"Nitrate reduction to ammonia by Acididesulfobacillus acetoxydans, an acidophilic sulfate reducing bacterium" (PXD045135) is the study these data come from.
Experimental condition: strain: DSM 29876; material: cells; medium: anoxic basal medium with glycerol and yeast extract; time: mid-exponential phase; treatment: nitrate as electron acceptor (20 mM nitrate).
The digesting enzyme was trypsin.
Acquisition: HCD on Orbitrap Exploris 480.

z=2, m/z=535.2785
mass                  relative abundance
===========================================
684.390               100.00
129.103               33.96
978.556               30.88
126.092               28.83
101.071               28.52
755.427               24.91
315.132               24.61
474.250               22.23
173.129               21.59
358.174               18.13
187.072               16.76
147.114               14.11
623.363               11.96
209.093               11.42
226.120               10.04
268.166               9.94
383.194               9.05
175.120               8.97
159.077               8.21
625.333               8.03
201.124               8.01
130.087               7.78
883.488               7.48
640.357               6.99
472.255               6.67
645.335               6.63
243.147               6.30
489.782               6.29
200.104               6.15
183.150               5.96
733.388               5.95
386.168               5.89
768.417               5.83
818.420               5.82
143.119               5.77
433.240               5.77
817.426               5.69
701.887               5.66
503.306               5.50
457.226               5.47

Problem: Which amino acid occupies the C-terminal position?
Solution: R = arginine.

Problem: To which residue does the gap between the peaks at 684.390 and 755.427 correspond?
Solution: The spacing of 71.037 matches alanine (A), whose residue mass is 71.037.

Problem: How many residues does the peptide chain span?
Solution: Peptide length = 10 residues.

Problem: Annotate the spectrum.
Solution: 175.120 -> y_1, 474.250 -> y_4, 684.390 -> y_6, 755.427 -> y_7, 883.488 -> y_8, 187.072 -> b_2, 315.132 -> b_3, 386.168 -> b_4, 457.226 -> y_4-NH3, 159.077 -> a_2, 358.174 -> a_4, 101.071 -> Q immonium

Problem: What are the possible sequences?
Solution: GEQAPLPAMR [99%]